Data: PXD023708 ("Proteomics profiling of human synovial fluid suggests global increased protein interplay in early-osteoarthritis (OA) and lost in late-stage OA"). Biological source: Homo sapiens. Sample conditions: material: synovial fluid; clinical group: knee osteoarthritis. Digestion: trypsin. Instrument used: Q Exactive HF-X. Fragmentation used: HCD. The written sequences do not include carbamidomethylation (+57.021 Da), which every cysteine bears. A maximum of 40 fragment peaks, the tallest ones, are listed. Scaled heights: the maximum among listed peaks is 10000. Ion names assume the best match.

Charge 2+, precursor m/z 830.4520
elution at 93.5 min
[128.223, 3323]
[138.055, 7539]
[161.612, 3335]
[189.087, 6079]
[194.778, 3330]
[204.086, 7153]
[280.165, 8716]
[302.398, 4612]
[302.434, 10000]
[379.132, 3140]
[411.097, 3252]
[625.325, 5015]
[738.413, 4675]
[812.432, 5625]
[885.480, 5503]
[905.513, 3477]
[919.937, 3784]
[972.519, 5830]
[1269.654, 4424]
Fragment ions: 625.325 [b6]; 738.413 [b7]; 885.480 [b8]; 972.519 [b9]
Possible sequences:
- APDKNVIFSPLSISTA: probable, 90%
Modifications: none; Bonds covered: 4 of 15; Protein match: Alpha-1-antichymotrypsin (SERPINA3, P01011); Location: 68-83; Protein's organism: Homo sapiens; Observed mass: 1658.889 Da